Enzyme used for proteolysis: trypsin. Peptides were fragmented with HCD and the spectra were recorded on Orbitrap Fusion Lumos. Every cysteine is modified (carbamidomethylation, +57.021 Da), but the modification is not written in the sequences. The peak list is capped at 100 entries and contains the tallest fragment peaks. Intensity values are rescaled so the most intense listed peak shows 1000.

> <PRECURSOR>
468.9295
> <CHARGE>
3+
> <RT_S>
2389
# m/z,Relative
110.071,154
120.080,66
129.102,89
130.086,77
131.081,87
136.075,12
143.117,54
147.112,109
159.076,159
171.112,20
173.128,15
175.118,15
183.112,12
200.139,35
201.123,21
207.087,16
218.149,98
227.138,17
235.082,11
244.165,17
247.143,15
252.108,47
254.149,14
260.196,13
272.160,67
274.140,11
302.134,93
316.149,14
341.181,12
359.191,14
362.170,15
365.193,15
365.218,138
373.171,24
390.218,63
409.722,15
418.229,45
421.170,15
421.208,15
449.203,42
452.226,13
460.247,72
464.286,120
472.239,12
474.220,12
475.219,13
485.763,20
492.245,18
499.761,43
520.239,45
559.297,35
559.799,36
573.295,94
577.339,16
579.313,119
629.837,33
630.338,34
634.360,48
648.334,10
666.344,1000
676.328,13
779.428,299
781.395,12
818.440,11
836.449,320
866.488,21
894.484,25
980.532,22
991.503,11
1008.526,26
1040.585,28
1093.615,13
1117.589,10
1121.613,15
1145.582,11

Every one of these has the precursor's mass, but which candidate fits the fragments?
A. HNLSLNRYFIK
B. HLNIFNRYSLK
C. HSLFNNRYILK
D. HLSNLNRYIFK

(A)

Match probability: 0.99
Fragment assignments:
ion	m/z
imm H	110.071
imm F	120.080
y1-H2O	129.102
y1-NH3	130.086
imm Y	136.075
y1	147.112
b2-NH3	235.082
b2	252.108
y2	260.196
b3	365.193
b7^2	418.229
b4	452.226
b8^2	499.761
b9^2	573.295
y9^2	577.339
b10^2	629.837
b10^2 M+1	630.338
y10^2	634.360
y8	1040.585
a9	1117.589
b9	1145.582
Another precursor seems to contribute: TGISDVFAK (2+), giving b2 159.076, y2 218.149, b3 272.160, b4 359.191, y3 365.218, y4 464.286, b5 474.220, y5 579.313, y6 666.344, y7 779.428, y8 836.449